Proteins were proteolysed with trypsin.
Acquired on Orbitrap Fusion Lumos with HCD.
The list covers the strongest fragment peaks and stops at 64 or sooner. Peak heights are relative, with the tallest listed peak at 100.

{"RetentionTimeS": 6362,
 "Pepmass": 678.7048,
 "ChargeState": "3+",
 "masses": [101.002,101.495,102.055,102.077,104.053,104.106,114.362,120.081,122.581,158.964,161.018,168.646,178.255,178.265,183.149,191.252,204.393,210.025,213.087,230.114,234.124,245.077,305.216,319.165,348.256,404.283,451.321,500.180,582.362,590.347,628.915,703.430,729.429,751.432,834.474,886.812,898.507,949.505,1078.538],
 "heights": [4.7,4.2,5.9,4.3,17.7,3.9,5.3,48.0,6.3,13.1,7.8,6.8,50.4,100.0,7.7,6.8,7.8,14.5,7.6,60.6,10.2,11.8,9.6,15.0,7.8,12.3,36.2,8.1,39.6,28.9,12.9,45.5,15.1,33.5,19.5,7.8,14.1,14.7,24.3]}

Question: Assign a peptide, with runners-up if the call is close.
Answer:
1. (+304.21)-VDALMDEINFMK(+304.21)	secure

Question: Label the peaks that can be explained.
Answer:
451.321 y1
582.362 y2
729.429 y3
404.283 b1
590.347 b3
703.430 b4
834.474 b5
949.505 b6
1078.538 b7
245.077 int. DE
102.055 immonium E
104.053 immonium M
120.081 immonium F
305.216 whole tag

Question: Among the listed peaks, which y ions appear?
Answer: y1, y2 and y3.